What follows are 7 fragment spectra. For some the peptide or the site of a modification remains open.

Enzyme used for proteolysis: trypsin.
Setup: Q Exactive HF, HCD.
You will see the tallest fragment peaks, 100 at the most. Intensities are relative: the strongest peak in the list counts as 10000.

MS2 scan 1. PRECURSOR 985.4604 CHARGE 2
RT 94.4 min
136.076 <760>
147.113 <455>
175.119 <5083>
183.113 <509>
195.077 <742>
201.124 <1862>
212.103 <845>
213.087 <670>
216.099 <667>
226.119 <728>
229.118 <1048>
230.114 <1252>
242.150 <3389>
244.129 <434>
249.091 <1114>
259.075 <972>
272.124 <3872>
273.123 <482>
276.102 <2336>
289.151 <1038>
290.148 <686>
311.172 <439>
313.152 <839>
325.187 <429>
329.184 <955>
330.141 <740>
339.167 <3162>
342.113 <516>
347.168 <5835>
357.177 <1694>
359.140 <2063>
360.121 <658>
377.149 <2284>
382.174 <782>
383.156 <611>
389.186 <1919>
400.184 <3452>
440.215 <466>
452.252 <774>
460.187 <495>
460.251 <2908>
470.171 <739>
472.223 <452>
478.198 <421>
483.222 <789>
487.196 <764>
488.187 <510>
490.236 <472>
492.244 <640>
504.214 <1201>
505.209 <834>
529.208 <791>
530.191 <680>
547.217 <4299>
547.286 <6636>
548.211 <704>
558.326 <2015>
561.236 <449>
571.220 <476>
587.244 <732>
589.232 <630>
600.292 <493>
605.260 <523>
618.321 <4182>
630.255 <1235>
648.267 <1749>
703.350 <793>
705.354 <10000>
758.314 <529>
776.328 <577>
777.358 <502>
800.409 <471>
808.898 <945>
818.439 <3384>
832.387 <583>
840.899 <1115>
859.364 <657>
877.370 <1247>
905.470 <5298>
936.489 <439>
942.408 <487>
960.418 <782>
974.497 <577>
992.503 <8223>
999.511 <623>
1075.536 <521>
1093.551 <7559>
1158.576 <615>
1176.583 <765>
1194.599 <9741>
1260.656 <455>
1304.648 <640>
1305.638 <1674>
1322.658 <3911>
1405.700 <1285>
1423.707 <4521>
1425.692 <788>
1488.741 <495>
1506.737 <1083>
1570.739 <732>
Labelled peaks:
  175.119 y1
  183.113 int. SL-H2O
  201.124 int. SL
  212.103 int. TQ-H2O
  230.114 int. TQ
  242.150 int. IQ
  244.129 a2
  249.091 int. M[Oxidation]T
  272.124 b2
  273.123 y2-NH3
  276.102 int. QM[Oxidation]
  290.148 y2
  329.184 int. ASLG
  330.141 y3-NH3
  347.168 y3
  359.140 int. QM[Oxidation]T-H2O
  377.149 int. QM[Oxidation]T
  382.174 b3-H2O
  383.156 b3-NH3
  389.186 int. IQM[Oxidation]
  400.184 b3
  460.251 y4
  478.198 int. M[Oxidation]TQT
  483.222 b4-CH4SO
  490.236 int. IQM[Oxidation]T
  505.209 int. QM[Oxidation]TQ
  529.208 b4-H2O
  530.191 b4-NH3
  547.217 b4
  547.286 y5
  618.321 y6
  630.255 b5-H2O
  648.267 b5
  703.350 y14-H2O 2+
  705.354 y7
  758.314 b6-H2O
  776.328 b6
  777.358 y15-NH3 2+
  818.439 y8
  840.899 y16-H2O 2+
  859.364 b7-H2O
  877.370 b7
  905.470 y9
  960.418 b8-H2O
  974.497 y10-H2O
  992.503 y10
  1075.536 y11-H2O
  1093.551 y11
  1176.583 y12-H2O
  1194.599 y12
  1304.648 y13-H2O
  1305.638 y13-NH3
  1322.658 y13
  1405.700 y14-H2O
  1423.707 y14
  1506.737 y15-CH4SO
  1570.739 y15
Match: [Carbamyl]-DIQM[Oxidation]TQTTSSLSASLGDR
How sure: less likely, 25%

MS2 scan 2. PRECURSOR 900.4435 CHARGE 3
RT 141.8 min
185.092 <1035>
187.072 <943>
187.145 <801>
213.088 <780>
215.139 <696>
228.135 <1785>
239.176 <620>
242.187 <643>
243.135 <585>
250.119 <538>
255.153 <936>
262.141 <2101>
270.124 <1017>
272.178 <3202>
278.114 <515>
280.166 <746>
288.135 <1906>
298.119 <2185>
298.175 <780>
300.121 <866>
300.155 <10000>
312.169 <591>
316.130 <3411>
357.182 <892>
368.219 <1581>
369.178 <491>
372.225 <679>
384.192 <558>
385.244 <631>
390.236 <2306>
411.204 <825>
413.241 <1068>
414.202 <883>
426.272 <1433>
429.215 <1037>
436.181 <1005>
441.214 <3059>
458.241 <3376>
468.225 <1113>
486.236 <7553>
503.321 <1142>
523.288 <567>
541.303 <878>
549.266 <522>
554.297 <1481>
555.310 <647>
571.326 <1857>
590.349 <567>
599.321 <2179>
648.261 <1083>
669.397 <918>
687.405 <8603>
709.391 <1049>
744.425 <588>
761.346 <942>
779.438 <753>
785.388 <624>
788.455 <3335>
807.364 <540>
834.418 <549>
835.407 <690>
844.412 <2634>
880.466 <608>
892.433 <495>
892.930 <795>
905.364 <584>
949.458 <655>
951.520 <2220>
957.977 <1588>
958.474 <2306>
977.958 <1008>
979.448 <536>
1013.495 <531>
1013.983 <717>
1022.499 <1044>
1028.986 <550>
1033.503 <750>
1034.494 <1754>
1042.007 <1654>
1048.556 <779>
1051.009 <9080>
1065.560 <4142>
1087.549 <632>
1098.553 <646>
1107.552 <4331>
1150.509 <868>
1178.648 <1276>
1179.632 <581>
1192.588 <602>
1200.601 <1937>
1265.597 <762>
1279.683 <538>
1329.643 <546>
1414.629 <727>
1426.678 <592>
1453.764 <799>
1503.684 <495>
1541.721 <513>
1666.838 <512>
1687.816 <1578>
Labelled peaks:
  185.092 int. PS
  187.072 int. GE
  187.145 int. TI-CO
  215.139 int. TI
  228.135 int. IN
  242.187 int. LK
  243.135 int. LE
  250.119 int. NY-CO
  262.141 y2
  278.114 int. NY
  280.166 int. PSL-H2O
  288.135 int. EW-CO
  298.119 int. EW-H2O
  298.175 int. PSL
  300.155 b3
  316.130 int. EW
  372.225 y3-H2O
  390.236 y3
  411.204 int. LEW-H2O
  413.241 int. IGEI
  414.202 int. GEIN
  426.272 int. PSLK
  429.215 int. LEW
  458.241 a4
  468.225 b4-H2O
  486.236 b4
  503.321 y4
  541.303 int. PSLKD
  571.326 a5
  590.349 y5
  599.321 b5
  669.397 y6-H2O
  687.405 y6
  785.388 b7
  788.455 y7
  835.407 y15-H2O 2+
  844.412 y15 2+
  880.466 b8-H2O
  892.433 y16-H2O 2+
  892.930 y16-NH3 2+
  949.458 y17-NH3 2+
  951.520 y8
  957.977 y17 2+
  958.474 y17 2+ iso1
  1013.495 y18-H2O 2+
  1013.983 y18-NH3 2+
  1022.499 y18 2+
  1042.007 y19-H2O 2+
  1051.009 y19 2+
  1065.560 y9
  1098.553 y20-H2O 2+
  1107.552 y20 2+
  1178.648 y10
  1200.601 y21 2+
  1279.683 y11
  1453.764 y13
  1503.684 b14-H2O
  1687.816 y15
Match: GLEWIGEINPDSSTINYTPSLKDK with a sodium ion in place of a proton (+21.982 Da); the site is not settled
How sure: highly likely, 90%

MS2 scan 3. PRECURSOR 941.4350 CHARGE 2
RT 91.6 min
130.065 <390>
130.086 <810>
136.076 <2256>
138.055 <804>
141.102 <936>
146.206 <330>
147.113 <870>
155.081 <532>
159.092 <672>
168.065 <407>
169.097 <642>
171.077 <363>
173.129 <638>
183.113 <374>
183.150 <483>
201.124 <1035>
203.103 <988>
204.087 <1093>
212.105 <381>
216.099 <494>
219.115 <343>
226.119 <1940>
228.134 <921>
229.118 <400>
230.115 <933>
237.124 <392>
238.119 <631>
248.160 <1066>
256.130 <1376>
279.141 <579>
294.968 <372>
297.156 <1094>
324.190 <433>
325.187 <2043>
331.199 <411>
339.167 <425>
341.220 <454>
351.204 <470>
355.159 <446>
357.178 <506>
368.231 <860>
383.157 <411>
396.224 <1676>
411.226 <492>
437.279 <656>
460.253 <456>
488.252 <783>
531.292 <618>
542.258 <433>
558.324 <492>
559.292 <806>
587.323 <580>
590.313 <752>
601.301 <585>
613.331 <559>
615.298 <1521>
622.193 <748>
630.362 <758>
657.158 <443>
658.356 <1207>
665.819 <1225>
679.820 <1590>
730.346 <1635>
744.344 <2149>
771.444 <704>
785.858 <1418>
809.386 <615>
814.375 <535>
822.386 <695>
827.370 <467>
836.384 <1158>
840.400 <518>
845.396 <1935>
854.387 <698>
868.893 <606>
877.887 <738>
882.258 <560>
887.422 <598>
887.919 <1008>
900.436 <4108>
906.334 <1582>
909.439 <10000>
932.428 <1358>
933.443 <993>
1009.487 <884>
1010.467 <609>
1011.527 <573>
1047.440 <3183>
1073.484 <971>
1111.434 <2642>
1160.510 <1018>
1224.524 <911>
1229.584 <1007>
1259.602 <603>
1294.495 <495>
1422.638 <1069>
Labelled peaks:
  130.086 y1-NH3
  136.076 imm. Y
  141.102 a2
  147.113 y1
  169.097 b2
  248.160 y2
  279.141 b3-H2O
  297.156 b3
  331.199 y3-CH4SO
  368.231 a4
  396.224 b4
  531.292 a5
  542.258 b5-NH3
  559.292 b5
  630.362 a6
  658.356 b6
  771.444 b7
  909.439 prec-CH4SO 2+
  932.428 prec-H2O 2+
  1111.434 y9
  1160.510 y10-CH4SO
  1224.524 y10
  1229.584 b11
  1422.638 y12-CH4SO
Match: APQVYVLPPPEEEM[Oxidation]TK with a calcium ion in place of two protons (+37.947 Da) (unlocalised)
How sure: more likely than not, 70%
Other candidates: APQVYVLP[Oxidation]PPEEEMTK, carrying a calcium ion in place of two protons (+37.947 Da) at an undetermined site [less likely, 5%]; APQVYVLPP[Oxidation]PEEEMTK and a calcium ion in place of two protons (+37.947 Da), position not fixed by the fragments [less likely, 5%]; APQVYVLPPP[Oxidation]EEEMTK + a calcium ion in place of two protons (+37.947 Da) (site open) [less likely, 5%]

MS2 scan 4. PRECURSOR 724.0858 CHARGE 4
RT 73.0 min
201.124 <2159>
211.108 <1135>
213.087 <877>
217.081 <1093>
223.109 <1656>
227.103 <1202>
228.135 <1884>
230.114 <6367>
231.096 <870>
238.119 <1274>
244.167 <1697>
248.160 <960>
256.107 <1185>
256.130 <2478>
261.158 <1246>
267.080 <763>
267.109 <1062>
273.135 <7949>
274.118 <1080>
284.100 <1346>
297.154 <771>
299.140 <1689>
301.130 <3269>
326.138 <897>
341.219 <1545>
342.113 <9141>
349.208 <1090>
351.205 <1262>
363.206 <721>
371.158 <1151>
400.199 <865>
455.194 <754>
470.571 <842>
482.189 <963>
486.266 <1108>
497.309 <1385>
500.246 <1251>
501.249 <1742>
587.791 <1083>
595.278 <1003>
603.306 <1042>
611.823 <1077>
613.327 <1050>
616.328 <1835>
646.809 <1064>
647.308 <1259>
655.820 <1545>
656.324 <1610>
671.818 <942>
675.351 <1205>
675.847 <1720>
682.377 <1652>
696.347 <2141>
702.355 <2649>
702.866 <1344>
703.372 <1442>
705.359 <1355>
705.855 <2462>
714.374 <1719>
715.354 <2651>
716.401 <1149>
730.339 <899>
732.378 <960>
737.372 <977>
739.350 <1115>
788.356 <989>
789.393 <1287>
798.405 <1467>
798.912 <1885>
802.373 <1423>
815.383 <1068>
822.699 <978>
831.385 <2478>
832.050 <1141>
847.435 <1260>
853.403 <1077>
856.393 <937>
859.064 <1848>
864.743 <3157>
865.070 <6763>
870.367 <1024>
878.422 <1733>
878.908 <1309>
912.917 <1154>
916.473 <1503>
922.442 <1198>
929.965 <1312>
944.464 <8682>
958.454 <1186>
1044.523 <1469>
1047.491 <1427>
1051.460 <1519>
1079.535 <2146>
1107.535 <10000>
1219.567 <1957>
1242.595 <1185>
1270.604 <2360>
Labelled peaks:
  248.160 y2
  273.135 a2
  284.100 b2-NH3
  301.130 b2
  349.208 y3
  400.199 b3
  470.571 y12 3+
  486.266 y4
  500.246 int. VERN[Deamidated]
  501.249 int. VERN[Deamidated] iso1
  646.809 y11-H2O 2+
  647.308 y11-NH3 2+
  655.820 y11 2+
  656.324 y11 2+ iso1
  696.347 y12-H2O 2+
  705.359 y12 2+
  705.855 y12 2+ iso1
  737.372 y6
  789.393 y14-H2O 2+
  798.405 y14 2+
  798.912 y14 2+ iso1
  864.743 y22 3+
  870.367 b7-NH3
  878.422 y15 2+
  1044.523 y9
Match: NWVERN[Deamidated]SYSC[Carbamidomethyl]SVVHEGLHNHHTTK at M+1
How sure: highly likely, 90%

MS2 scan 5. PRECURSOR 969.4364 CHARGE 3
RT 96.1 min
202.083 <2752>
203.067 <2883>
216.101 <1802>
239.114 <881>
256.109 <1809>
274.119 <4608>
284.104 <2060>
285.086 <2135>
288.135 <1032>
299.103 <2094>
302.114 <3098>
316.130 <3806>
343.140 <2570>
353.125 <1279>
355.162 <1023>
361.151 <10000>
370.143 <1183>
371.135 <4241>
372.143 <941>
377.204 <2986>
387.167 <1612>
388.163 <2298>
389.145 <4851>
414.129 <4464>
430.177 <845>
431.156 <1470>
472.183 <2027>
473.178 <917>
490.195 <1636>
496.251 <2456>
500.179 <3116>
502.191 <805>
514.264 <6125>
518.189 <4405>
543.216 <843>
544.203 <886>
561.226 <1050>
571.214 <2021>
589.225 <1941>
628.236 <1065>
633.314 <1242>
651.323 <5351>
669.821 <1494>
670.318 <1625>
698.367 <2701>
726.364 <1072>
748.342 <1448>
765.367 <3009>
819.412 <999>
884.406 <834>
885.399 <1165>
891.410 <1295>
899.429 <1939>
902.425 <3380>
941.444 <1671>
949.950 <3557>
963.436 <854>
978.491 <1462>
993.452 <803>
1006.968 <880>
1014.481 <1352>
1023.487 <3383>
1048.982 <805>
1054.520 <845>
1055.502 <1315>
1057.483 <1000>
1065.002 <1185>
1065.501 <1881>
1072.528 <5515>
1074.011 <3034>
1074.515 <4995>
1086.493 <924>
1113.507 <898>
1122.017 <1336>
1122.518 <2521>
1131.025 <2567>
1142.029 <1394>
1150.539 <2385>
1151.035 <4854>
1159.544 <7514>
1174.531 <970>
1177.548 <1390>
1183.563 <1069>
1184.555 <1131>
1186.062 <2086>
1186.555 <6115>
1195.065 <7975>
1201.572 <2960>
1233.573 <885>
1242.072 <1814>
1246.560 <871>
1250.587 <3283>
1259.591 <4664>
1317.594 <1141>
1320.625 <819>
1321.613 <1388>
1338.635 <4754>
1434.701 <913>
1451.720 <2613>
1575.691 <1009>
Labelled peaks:
  203.067 b2
  239.114 int. HT
  274.119 int. N[Deamidated]W-CO
  288.135 int. WE-CO
  302.114 int. N[Deamidated]W
  316.130 int. WE
  361.151 a3
  371.135 b3-H2O
  377.204 y3
  387.167 int. WEA
  389.145 b3
  431.156 int. N[Deamidated]WE
  490.195 a4
  496.251 y4-H2O
  500.179 b4-H2O
  514.264 y4
  518.189 b4
  571.214 b5-H2O
  589.225 b5
  628.236 b6-H2O
  633.314 y5-H2O
  651.323 y5
  669.821 y11 2+
  670.318 y11 2+ iso1
  726.364 y12 2+
  748.342 y6-NH3
  765.367 y6
  819.412 y14 2+
  884.406 y7-H2O
  885.399 y7-NH3
  899.429 y15 2+
  902.425 y7
  941.444 y16-NH3 2+
  949.950 y16 2+
  963.436 prec-H2O 3+
  1014.481 y17-H2O 2+
  1023.487 y17 2+
  1054.520 y9-H2O
  1055.502 y9-NH3
  1065.002 y18-H2O 2+
  1065.501 y18-NH3 2+
  1072.528 y9
  1074.011 y18 2+
  1074.515 y18 2+ iso1
  1122.017 y19-H2O 2+
  1122.518 y19-NH3 2+
  1131.025 y19 2+
  1150.539 y20-H2O 2+
  1151.035 y20-NH3 2+
  1159.544 y20 2+
  1183.563 y10-H2O
  1184.555 y10-NH3
  1186.062 y21-H2O 2+
  1186.555 y21-NH3 2+
  1195.065 y21 2+
  1201.572 y10
  1250.587 y22-H2O 2+
  1259.591 y22 2+
  1320.625 y11-H2O
  1321.613 y11-NH3
  1338.635 y11
  1434.701 y12-NH3
  1451.720 y12
Match: SN[Deamidated]WEAGNTFTC[Carbamidomethyl]SVLHEGLHNHHTEK
How sure: highly likely, 95%

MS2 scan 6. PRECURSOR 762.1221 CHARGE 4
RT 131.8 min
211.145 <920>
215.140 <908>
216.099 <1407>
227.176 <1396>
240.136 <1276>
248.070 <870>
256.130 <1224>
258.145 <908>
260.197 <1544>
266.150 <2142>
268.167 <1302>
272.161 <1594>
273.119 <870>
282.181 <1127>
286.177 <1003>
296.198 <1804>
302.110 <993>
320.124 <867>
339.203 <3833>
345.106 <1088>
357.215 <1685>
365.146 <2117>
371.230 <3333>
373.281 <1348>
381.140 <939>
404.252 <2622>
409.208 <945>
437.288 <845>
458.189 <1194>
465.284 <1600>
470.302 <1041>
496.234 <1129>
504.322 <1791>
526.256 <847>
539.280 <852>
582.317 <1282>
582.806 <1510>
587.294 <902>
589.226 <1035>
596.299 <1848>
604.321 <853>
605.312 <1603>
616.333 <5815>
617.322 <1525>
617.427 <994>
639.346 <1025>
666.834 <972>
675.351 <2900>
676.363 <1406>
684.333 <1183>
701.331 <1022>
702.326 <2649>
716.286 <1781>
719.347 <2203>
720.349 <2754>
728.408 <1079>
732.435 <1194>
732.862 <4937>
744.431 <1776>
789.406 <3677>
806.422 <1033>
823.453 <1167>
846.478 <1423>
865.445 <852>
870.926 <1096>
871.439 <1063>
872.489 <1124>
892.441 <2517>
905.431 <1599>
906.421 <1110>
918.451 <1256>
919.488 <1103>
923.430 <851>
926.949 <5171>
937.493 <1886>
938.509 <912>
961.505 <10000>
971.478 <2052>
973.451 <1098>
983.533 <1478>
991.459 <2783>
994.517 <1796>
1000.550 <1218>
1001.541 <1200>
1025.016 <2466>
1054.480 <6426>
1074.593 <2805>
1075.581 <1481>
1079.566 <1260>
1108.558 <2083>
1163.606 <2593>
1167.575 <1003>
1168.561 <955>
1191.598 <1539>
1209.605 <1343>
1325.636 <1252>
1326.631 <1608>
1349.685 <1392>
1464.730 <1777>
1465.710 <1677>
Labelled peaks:
  240.136 int. GIS-H2O
  258.145 int. GIS
  273.119 int. SQG
  296.198 b3-H2O
  365.146 int. SNY
  404.252 y4
  582.317 y10 2+
  616.333 y6
  666.834 y11-NH3 2+
  675.351 y11 2+
  701.331 b7-H2O
  719.347 b7
  732.862 y12 2+
  744.431 y7
  789.406 y13 2+
  870.926 y14 2+
  872.489 y8
  971.478 y16 2+
  973.451 b10-H2O
  983.533 y9-NH3
  991.459 b10
  1000.550 y9
  1163.606 y10
  1349.685 y11
  1464.730 y12
Match: VTISC[Carbamidomethyl]SASQGISNYLN[Deamidated]WYQQKPDGTVK
How sure: almost certain, 99%

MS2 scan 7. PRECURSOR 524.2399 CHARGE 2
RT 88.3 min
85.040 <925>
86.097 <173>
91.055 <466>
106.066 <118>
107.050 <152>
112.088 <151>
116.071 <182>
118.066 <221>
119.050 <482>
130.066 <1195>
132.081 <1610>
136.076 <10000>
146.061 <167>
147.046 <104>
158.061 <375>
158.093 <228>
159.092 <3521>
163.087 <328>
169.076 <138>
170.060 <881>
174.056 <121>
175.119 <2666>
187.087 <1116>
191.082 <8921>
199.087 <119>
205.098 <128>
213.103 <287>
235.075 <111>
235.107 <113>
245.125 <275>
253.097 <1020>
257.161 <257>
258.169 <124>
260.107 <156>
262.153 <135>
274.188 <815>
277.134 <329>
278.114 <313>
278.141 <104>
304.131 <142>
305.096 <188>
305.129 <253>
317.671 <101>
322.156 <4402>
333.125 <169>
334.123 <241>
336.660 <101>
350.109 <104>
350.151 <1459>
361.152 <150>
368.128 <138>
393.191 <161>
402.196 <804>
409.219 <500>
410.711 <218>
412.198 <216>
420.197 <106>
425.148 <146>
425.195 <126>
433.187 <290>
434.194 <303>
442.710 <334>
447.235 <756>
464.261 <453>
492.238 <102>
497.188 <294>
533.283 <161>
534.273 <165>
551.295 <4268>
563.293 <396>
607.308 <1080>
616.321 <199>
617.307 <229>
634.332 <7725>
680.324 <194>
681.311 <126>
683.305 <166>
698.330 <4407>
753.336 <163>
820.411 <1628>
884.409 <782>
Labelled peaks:
  112.088 imm. R-NH3
  136.076 imm. Y
  158.093 y1-NH3
  159.092 imm. W
  175.119 y1
  235.075 int. M[Oxidation]S
  257.161 y2-NH3
  274.188 y2
  278.114 int. SW[Trp->Kynurenin]
  322.156 a2
  334.123 int. WM[Oxidation]
  350.151 b2
  410.711 y6-CH4SO 2+
  425.148 int. M[Oxidation]SW[Trp->Kynurenin]
  433.187 b3-CH4SO
  434.194 y6-NH3 2+
  442.710 y6 2+
  447.235 y3-NH3
  464.261 y3
  492.238 prec-CH4SO 2+
  497.188 b3
  533.283 y4-H2O
  534.273 y4-NH3
  551.295 y4
  634.332 y5-CH4SO
  680.324 y5-H2O
  698.330 y5
  820.411 y6-CH4SO
  884.409 y6
Match: YWM[Oxidation]SW[Trp->Kynurenin]VR
How sure: highly likely, 90%